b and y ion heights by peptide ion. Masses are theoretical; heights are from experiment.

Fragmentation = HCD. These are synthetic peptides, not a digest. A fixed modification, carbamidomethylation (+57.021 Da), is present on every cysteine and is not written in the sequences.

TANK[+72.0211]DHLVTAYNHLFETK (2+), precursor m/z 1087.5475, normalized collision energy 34
- (147.113) 26 = y_1
- (173.092) 22 = b_2
- (248.160) 49 = y_2
- (487.251) 27 = b_4
- (524.271) 100 = y_4
- (602.278) 34 = b_5
- (637.356) 28 = y_5
- (739.337) 71 = b_6
- (769.373) 27 = b_13++
- (852.421) 67 = b_7
- (951.489) 47 = b_8
- (1123.574) 41 = b_10
- (1223.605) 44 = y_10
- (1322.674) 36 = y_11
- (1400.680) 24 = b_12

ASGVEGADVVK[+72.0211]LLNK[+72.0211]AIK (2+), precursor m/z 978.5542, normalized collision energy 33
- (147.113) 16 = y_1
- (159.076) 7 = b_2
- (216.098) 27 = b_3
- (260.197) 12 = y_2
- (315.166) 46 = b_4
- (331.234) 23 = y_3
- (444.209) 20 = b_5
- (501.230) 14 = b_6
- (531.350) 29 = y_4
- (543.277) 5 = b_11++
- (572.267) 12 = b_7
- (645.393) 69 = y_5
- (656.361) 3 = b_13++
- (687.294) 19 = b_8
- (758.477) 65 = y_6
- (786.363) 13 = b_9
- (871.561) 66 = y_7
- (885.431) 3 = b_10
- (1071.677) 100 = y_8
- (1085.547) 4 = b_11
- (1170.746) 91 = y_9
- (1198.631) 4 = b_12
- (1269.814) 32 = y_10
- (1311.715) 6 = b_13
- (1384.841) 47 = y_11
- (1455.878) 21 = y_12
- (1512.900) 54 = y_13
- (1641.942) 33 = y_14

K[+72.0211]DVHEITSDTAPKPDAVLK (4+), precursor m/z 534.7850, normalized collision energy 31
- (147.113) 89 = y_1
- (208.113) 13 = b_3++
- (260.197) 29 = y_2
- (276.642) 31 = b_4++
- (316.150) 32 = b_2
- (321.695) 8 = y_6++
- (341.164) 40 = b_5++
- (397.706) 25 = b_6++
- (415.219) 9 = b_3
- (430.302) 20 = y_4
- (434.269) 47 = y_8++
- (448.230) 23 = b_7++
- (469.787) 17 = y_9++
- (491.746) 5 = b_8++
- (520.311) 29 = y_10++
- (545.329) 7 = y_5
- (549.259) 13 = b_9++
- (552.278) 27 = b_4
- (574.640) 4 = y_16+++
- (577.824) 12 = y_11++
- (593.292) 1 = b_16+++
- (599.783) 10 = b_10++
- (607.663) 5 = y_17+++
- (621.340) 23 = y_12++
- (635.302) 7 = b_11++
- (642.382) 100 = y_6
- (646.006) 6 = y_18+++
- (671.864) 64 = y_13++
- (681.320) 61 = b_5
- (728.406) 21 = y_14++
- (770.477) 5 = y_7
- (792.928) 9 = y_15++
- (794.404) 24 = b_6
- (796.402) 6 = b_14++
- (853.915) 2 = b_15++
- (867.530) 42 = y_8
- (895.452) 15 = b_7
- (938.567) 12 = y_9
- (938.968) 9 = b_17++
- (968.505) 1 = y_18++
- (982.484) 4 = b_8
- (995.510) 1 = b_18++
- (1039.615) 4 = y_10
- (1097.511) 18 = b_9
- (1198.559) 6 = b_10
- (1241.674) 3 = y_12
- (1269.596) 16 = b_11
- (1342.721) 2 = y_13

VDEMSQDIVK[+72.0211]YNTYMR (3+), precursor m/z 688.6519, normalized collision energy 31
- (175.119) 100 = y_1
- (215.103) 71 = b_2
- (306.159) 8 = y_2
- (344.145) 52 = b_3
- (424.192) 3 = y_6++
- (469.223) 14 = y_3
- (475.186) 31 = b_4
- (524.250) 26 = y_7++
- (570.270) 51 = y_4
- (573.784) 5 = y_8++
- (684.313) 71 = y_5
- (805.303) 42 = b_7
- (847.377) 86 = y_6
- (1047.493) 55 = y_7
- (1146.561) 26 = y_8
- (1217.572) 4 = b_10

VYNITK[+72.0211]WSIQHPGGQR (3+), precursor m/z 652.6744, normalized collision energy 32
- (175.119) 34 = y_1
- (263.139) 20 = b_2
- (303.178) 2 = y_2
- (326.170) 7 = y_6++
- (377.182) 20 = b_3
- (417.220) 6 = y_4
- (514.273) 42 = y_5
- (583.297) 9 = y_10++
- (589.316) 2 = b_9++
- (591.314) 1 = b_5
- (651.332) 20 = y_6
- (653.346) 100 = b_10++
- (683.355) 6 = y_11++
- (733.879) 23 = y_12++
- (779.391) 15 = y_7
- (790.421) 3 = y_13++
- (791.430) 3 = b_6
- (827.423) 1 = b_14++
- (847.442) 7 = y_14++
- (892.475) 13 = y_8
- (928.974) 1 = y_15++
- (979.507) 17 = y_9
- (1165.586) 11 = y_10
- (1365.702) 1 = y_11
- (1466.750) 1 = y_12
- (1579.834) 1 = y_13

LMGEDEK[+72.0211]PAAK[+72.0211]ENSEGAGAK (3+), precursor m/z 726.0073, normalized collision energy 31
- (147.113) 23 = y_1
- (245.132) 10 = b_2
- (275.171) 21 = y_3
- (346.208) 10 = y_4
- (403.230) 38 = y_5
- (431.196) 3 = b_4
- (438.194) 23 = b_7++
- (486.721) 7 = b_8++
- (531.757) 24 = y_10++
- (532.273) 10 = y_6
- (546.223) 3 = b_5
- (567.275) 2 = y_11++
- (619.305) 37 = y_7
- (651.320) 61 = y_13++
- (675.265) 16 = b_6
- (722.337) 5 = b_12++
- (733.348) 54 = y_8
- (862.390) 100 = y_9
- (875.382) 39 = b_7
- (972.434) 1 = b_8
- (1043.471) 5 = b_9
- (1062.506) 40 = y_10
- (1114.509) 12 = b_10
- (1133.543) 50 = y_11
- (1301.633) 53 = y_13

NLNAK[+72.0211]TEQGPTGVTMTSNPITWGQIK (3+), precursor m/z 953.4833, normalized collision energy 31
- (147.113) 79 = y_1
- (228.134) 65 = b_2
- (260.197) 21 = y_2
- (342.177) 29 = b_3
- (388.255) 2 = y_3
- (413.214) 56 = b_4
- (445.277) 100 = y_4
- (471.774) 11 = y_8++
- (486.243) 13 = b_8++
- (514.754) 11 = b_9++
- (563.280) 2 = b_10++
- (572.311) 12 = y_10++
- (613.330) 43 = b_5
- (631.356) 49 = y_5
- (642.315) 6 = b_12++
- (691.849) 8 = b_13++
- (714.378) 20 = b_6
- (732.404) 57 = y_6
- (742.373) 15 = b_14++
- (788.414) 5 = y_14++
- (845.488) 10 = y_7
- (858.417) 4 = b_16++
- (915.975) 1 = y_17++
- (942.541) 82 = y_8
- (944.485) 26 = y_18++
- (971.479) 83 = b_8
- (1007.481) 1 = b_19++
- (1028.501) 16 = b_9
- (1056.584) 33 = y_9
- (1114.547) 2 = b_21++
- (1123.560) 1 = y_21++
- (1143.616) 29 = y_10
- (1207.586) 3 = b_22++
- (1223.618) 2 = y_22++
- (1226.601) 2 = b_11
- (1244.663) 30 = y_11
- (1375.704) 8 = y_12
- (1382.691) 3 = b_13
- (1476.752) 27 = y_13
- (1483.739) 2 = b_14
- (1575.820) 2 = y_14
- (1632.841) 2 = y_15
- (1715.827) 2 = b_16

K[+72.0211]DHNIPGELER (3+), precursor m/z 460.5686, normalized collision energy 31
- (175.119) 44 = y_1
- (209.126) 4 = y_3++
- (284.130) 41 = b_4++
- (304.162) 10 = y_2
- (316.150) 9 = b_2
- (340.672) 8 = b_5++
- (350.685) 58 = y_6++
- (389.198) 2 = b_6++
- (407.227) 1 = y_7++
- (417.246) 27 = y_3
- (453.209) 21 = b_3
- (482.230) 1 = b_8++
- (532.778) 1 = y_9++
- (546.288) 14 = y_4
- (567.252) 72 = b_4
- (590.291) 1 = y_10++
- (603.310) 61 = y_5
- (680.336) 38 = b_5
- (700.362) 100 = y_6
- (777.389) 6 = b_6
- (813.446) 1 = y_7
- (834.410) 2 = b_7
- (927.489) 1 = y_8
- (963.453) 1 = b_8

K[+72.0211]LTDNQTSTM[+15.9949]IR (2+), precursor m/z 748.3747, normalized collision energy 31
- (175.119) 63 = y_1
- (288.203) 9 = y_2
- (314.207) 65 = b_2
- (415.255) 50 = b_3
- (435.238) 9 = y_3
- (483.737) 7 = y_8++
- (530.282) 15 = b_4
- (536.286) 24 = y_4
- (541.251) 9 = y_9++
- (623.318) 25 = y_5
- (644.325) 12 = b_5
- (724.366) 38 = y_6
- (772.384) 3 = b_6
- (852.424) 29 = y_7
- (966.467) 32 = y_8
- (1081.494) 19 = y_9
- (1182.542) 100 = y_10
- (1208.546) 4 = b_10
- (1295.626) 16 = y_11